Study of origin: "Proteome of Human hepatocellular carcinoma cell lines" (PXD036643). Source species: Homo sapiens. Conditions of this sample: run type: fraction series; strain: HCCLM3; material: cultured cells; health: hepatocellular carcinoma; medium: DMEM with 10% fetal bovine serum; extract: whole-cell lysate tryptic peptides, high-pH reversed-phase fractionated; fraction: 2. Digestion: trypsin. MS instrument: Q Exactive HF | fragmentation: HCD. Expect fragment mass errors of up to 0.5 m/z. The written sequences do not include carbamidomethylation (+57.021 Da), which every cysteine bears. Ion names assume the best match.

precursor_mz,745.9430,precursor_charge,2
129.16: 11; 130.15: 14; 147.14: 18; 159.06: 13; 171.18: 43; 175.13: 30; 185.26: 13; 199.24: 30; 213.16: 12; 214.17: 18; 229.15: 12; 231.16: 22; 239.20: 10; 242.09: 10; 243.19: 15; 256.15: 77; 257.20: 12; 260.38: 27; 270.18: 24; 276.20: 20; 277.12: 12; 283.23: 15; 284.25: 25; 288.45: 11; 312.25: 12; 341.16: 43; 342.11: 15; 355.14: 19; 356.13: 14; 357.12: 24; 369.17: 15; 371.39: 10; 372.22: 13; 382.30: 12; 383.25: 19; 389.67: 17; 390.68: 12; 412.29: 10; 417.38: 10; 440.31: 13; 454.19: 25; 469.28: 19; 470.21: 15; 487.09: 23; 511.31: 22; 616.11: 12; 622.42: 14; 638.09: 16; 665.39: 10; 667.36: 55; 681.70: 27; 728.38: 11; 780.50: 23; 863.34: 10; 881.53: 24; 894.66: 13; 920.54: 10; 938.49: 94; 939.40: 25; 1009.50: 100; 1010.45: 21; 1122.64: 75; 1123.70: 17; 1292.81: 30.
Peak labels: 175.13 is y1 +R | 312.25 is y2 +H | 440.31 is y3 +Q | 511.31 is y4 +A | 667.36 is y6 +GV | 780.50 is y7 +L | 938.49 is y9 +GT | 1009.50 is y10 +A | 1122.64 is y11 +L | 1292.81 is y13 +GL | 199.24 is b2 +VV | 256.15 is b3 +G | 369.17 is b4 +L | 920.54 is y9-18 | 171.18 is a2 | 881.53 is y8 or b10 | 939.40 is y9 isotope | 1010.45 is y10 isotope | 1123.70 is y11 isotope
Rank 1: VVGLLAGTLGVAQHR
Estimated probability: 99%
Other candidates: -
Modified residues: none; Monoisotopic mass: 1489.8729 Da; Explained intensity: 50%; Backbone bonds with an ion: 11 of 14; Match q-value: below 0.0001; Species: Homo sapiens; Residues whose order the peaks leave open: G7-T8, G10-V11